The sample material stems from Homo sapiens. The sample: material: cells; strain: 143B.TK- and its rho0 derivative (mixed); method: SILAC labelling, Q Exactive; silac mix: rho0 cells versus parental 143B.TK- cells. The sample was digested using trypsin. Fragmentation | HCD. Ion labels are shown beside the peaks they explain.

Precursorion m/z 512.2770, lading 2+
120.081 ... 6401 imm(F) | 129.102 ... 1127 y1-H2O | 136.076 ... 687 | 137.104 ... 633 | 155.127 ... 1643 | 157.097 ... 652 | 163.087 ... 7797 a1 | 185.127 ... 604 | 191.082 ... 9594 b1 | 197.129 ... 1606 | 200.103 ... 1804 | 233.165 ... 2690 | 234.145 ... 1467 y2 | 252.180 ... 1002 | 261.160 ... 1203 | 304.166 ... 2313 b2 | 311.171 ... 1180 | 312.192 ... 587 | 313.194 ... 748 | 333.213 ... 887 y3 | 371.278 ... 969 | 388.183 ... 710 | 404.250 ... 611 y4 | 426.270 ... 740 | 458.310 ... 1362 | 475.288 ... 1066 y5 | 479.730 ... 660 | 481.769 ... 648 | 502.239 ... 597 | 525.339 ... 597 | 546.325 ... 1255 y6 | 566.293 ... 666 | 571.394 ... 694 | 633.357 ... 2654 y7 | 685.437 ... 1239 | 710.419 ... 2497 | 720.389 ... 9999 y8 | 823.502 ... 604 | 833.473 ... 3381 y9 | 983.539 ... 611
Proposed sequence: [Carbamyl]-FLSSAAAVSK - 99%
Modifications: carbamylation on the N-terminus
Elemental formula: C45H74N12O15
Intensity explained: 64%
Bond coverage: 8 of 9
From protein: Multifunctional protein CAD (CAD, P27708)
Precursor neutral mass: 1022.539 Da
Residues the ladder does not order: S9-K10